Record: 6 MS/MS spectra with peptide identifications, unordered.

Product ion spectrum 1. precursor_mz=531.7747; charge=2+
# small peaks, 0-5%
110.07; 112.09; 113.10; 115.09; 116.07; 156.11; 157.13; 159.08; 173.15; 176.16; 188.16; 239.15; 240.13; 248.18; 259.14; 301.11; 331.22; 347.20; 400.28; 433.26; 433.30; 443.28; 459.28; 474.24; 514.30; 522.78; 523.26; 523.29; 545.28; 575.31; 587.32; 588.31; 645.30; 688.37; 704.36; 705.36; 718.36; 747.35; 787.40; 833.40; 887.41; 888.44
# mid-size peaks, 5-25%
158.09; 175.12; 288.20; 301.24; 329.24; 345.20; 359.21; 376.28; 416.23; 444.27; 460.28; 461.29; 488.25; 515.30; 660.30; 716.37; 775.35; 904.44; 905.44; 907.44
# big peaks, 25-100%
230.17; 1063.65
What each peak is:
112.09: immonium R-NH3
158.09: y1-NH3
175.12: y1
230.17: intact tag
259.14: y5²⁺
288.20: y2
331.22: a1
359.21: b1
488.25: b2
545.28: b3
660.30: b4
Shortlist:
1) [TMT6plex]-EEGDGGLR picked at isotope +1 - 0.99
Formula: C40[13C]4H73N12[15N]O17
Cleavages seen: 6 of 7

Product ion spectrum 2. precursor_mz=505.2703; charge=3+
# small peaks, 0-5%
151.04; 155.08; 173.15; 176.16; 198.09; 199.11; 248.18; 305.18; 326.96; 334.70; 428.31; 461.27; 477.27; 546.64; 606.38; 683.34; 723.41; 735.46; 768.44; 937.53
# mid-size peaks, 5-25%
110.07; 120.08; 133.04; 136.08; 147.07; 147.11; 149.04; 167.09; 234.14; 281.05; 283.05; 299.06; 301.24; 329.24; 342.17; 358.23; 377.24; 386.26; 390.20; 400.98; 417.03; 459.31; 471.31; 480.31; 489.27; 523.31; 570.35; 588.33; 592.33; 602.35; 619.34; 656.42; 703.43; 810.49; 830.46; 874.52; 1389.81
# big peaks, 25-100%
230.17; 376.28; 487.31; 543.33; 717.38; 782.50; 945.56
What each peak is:
133.04: immonium C(cam)
230.17: intact tag
342.17: y3²⁺
376.28: y1
390.20: b1
459.31: y2-CH4SO
461.27: a2
489.27: b2
523.31: y2
602.35: b3
619.34: y3-CH4SO
683.34: y3
717.38: b4
830.46: b5
Shortlist:
1) [TMT6plex]-C[Carbamidomethyl]VIDIC[Carbamidomethyl]M[Oxidation]K[TMT6plex] picked at isotope +1 - 0.99
Formula: C58[13C]8H115N13[15N]2O18S3
Cleavages seen: 7 of 7

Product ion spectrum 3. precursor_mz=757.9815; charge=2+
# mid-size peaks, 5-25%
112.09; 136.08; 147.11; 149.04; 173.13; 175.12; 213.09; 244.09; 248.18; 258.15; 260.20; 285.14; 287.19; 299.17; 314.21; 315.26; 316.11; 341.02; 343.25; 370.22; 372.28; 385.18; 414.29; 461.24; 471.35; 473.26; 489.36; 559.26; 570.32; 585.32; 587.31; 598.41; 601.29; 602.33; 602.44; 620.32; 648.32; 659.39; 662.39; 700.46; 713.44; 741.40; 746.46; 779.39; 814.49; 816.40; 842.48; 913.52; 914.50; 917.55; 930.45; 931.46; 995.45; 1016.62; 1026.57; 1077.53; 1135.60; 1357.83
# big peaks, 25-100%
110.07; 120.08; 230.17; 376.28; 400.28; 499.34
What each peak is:
230.17: intact tag
287.19: b1
316.11: DEA internal
372.28: a2
376.28: y1
400.28: b2
471.35: a3
489.36: y2
499.34: b3
598.41: b4
602.44: y3
713.44: b5
814.49: a6
842.48: b6
913.52: b7
917.55: y6
1016.62: y7
Shortlist:
1) [TMT6plex]-GIVVDEAILK[TMT6plex] - 0.99
Formula: C64[13C]8H125N13[15N]2O19
Cleavages seen: 9 of 9
Specificity: one end was not made by the enzyme

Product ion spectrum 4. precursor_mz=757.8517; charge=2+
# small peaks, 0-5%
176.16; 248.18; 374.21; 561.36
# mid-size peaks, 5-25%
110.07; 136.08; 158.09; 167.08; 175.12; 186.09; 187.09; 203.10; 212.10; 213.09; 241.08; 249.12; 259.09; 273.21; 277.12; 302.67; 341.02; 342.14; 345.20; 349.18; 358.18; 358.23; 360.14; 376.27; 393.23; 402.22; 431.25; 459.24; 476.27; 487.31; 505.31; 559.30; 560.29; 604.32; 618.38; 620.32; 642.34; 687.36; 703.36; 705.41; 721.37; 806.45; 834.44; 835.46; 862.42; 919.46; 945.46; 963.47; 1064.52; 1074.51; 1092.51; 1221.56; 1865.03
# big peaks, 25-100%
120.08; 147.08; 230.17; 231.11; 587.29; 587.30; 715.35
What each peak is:
120.08: immonium F
147.08: y1
230.17: intact tag
277.12: y2-NH3
345.20: b1
360.14: TEE internal
402.22: b2
431.25: a3
459.24: b3
559.30: a4
587.30: b4
687.36: a5
715.35: b5
862.42: b6
945.46: b7-H2O
963.47: b7
1064.52: a8
1074.51: b8-H2O
1092.51: b8
1221.56: b9
Shortlist:
1) [TMT6plex]-DGGQQFTEEFQ - 0.99
Formula: C63[13C]4H96N15[15N]O24
Cleavages seen: 10 of 10
Specificity: one end was not made by the enzyme

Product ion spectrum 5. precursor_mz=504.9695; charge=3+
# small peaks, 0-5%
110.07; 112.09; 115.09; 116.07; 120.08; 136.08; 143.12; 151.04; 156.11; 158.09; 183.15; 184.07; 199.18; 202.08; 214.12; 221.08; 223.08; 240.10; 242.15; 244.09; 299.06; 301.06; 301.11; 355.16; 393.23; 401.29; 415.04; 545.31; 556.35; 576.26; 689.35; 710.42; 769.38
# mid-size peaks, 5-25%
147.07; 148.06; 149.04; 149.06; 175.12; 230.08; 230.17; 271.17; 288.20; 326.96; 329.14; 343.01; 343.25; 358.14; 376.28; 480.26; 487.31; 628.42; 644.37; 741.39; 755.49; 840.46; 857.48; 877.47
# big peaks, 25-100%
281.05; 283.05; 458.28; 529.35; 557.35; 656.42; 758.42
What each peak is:
112.09: immonium R-NH3
158.09: y1-NH3
175.12: y1
202.08: NN[Deamidated]-CO internal
214.12: VN internal
230.08: NN[Deamidated] internal
230.17: intact tag
242.15: AGI internal
244.09: N[Deamidated]AG internal
271.17: y2-NH3
288.20: y2
301.11: NN[Deamidated]A internal
329.14: VNN[Deamidated] internal
343.25: b1
358.14: NN[Deamidated]AG internal
401.29: y3
458.28: b2
529.35: y5
557.35: b3
628.42: a4
644.37: y6
656.42: b4
741.39: y7-NH3
755.49: b5
758.42: y7
840.46: y8-NH3
857.48: y8
Shortlist:
1) [TMT6plex]-IDVVVNN[Deamidated]AGILR - 0.99
Formula: C64[13C]4H118N17[15N]O20
Cleavages seen: 10 of 11

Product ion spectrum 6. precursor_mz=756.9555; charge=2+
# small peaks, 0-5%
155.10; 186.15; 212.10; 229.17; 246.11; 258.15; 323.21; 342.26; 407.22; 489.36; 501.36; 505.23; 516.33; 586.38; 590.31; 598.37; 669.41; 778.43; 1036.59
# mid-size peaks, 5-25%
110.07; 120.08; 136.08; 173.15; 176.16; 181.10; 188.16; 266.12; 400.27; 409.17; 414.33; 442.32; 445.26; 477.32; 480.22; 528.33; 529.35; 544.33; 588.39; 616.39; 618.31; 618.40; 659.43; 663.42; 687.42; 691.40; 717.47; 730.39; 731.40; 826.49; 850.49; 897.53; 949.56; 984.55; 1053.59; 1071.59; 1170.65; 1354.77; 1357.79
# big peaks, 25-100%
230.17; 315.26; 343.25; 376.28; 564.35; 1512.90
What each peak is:
136.08: immonium Y
230.17: intact tag
246.11: SSA internal
315.26: a1
343.25: b1
376.28: y1
409.17: SSAY internal
414.33: a2
442.32: b2
477.32: y2
501.36: a3
529.35: b3
564.35: y3
588.39: a4
598.37: b4-H2O
616.39: b4
659.43: a5
663.42: y4
669.41: b5-H2O
687.42: b5
826.49: y5
850.49: b6
897.53: y6
949.56: b7
984.55: y7
1036.59: b8
1071.59: y8
1170.65: y9
1512.90: p
Shortlist:
1) [TMT6plex]-LVSSAYVSTK[TMT6plex] - 0.99
Formula: C63[13C]8H119N13[15N]2O20
Cleavages seen: 9 of 9
Specificity: one end was not made by the enzyme

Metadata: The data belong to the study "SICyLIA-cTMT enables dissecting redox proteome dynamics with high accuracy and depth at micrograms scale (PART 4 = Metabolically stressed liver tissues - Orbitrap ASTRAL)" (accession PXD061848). Species: Mus musculus. The study develops SICyLIA-TMT, which labels reduced and reversibly oxidised cysteines with light and heavy iodoacetamide and multiplexes samples with TMT, optionally adding a carrier channel of heavy-labelled peptides. This part analyses liver lysates from obese ob/ob (leptin-deficient) mice and lean wild-type controls on an Orbitrap Astral, to compare with an earlier instrument. Each run holds all TMT-labelled samples mixed together. The enzyme used for digestion was trypsin. Spectra from Orbitrap Astral. Fragment peaks have been charge-reduced to 1+ wherever their charge could be determined.